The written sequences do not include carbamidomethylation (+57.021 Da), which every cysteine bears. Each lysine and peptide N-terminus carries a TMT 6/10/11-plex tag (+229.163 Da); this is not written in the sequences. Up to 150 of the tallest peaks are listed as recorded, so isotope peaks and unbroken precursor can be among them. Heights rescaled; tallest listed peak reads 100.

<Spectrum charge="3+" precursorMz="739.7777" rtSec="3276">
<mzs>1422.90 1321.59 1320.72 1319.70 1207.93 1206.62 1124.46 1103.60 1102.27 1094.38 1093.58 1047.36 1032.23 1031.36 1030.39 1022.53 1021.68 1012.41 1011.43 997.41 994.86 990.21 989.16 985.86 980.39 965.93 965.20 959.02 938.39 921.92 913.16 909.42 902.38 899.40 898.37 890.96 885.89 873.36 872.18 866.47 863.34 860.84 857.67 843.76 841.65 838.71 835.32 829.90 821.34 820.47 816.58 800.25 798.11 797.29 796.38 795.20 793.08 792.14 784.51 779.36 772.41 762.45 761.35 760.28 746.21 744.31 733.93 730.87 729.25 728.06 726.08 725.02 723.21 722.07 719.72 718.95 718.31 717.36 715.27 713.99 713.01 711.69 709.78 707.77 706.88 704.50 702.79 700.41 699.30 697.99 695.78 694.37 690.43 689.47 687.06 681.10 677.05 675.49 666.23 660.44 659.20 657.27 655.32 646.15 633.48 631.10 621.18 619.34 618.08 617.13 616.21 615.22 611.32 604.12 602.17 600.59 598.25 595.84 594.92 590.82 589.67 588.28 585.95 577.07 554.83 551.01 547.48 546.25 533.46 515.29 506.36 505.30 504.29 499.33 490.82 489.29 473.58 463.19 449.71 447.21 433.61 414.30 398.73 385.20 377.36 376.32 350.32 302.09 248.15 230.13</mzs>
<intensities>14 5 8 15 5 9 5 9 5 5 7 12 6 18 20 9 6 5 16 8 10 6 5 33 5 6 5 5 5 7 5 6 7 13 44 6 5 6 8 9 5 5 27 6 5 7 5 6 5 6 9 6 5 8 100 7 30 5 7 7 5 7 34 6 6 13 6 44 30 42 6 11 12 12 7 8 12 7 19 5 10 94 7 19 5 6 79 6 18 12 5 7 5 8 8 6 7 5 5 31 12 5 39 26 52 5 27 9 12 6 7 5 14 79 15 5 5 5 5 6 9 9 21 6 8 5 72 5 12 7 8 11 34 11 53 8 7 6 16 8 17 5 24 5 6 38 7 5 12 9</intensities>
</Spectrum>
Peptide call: AITTLHNLLLHQEGAK
Match confidence: 0.99
Modified residues: only the fixed ones | Precursor mass error: +3.0 ppm | Backbone bonds with an ion: 13 of 15 | Source protein: Catenin beta-1 (CTNNB1, P35222) | Protein positions: 255-270 | Species: Homo sapiens | Measured neutral mass: 2216.311 Da | Order not fixed by the main ion series: T4-H6
Identified fragments:
mz,ion
376.32,y_1
447.21,y_2
504.29,y_3
633.48,y_4
761.35,y_5
898.37,y_6
449.71,y_6^2+
1011.43,y_7
1124.46,y_8
619.34,y_9^2+
602.17,y_14^3+
959.02,y_15^2+
414.30,b_2
515.29,b_3
866.47,b_6
980.39,b_7
490.82,b_7^2+
1093.58,b_8
547.48,b_8^2+
1206.62,b_9
604.12,b_9^2+
1319.70,b_10
660.44,b_10^2+
793.08,b_12^2+
857.67,b_13^2+
744.31,y_5-NH3
377.36,y_1 M+1
505.30,y_3 M+1
762.45,y_5 M+1
899.40,y_6 M+1
1012.41,y_7 M+1
1094.38,b_8 M+1
1320.72,b_10 M+1

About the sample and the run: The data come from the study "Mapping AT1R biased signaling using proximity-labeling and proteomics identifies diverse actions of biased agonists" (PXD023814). Sample species: Homo sapiens. The study maps proteins near the angiotensin II type 1 receptor (AT1R) after stimulation with six ligands of different bias (full agonist, partial agonist, G protein-biased and beta-arrestin-biased agonists) at 90 s, 10 min and 60 min, using APEX peroxidase proximity labeling in receptor-overexpressing cells. Biotinylated proteins were enriched and quantified by multiplexed TMT proteomics, with four independent experiments per time point. Experimental condition: material: cells (streptavidin-enriched proximity-labeled proteins); genotype: doxycycline-inducible AT1R-APEX overexpression; extract: biotin-streptavidin enrichment; method: TMT multiplexed labeling, Orbitrap. Protease: trypsin. For these spectra the fragmentation method was CID. Fragments were measured at unit resolution, so match them within 0.5 m/z.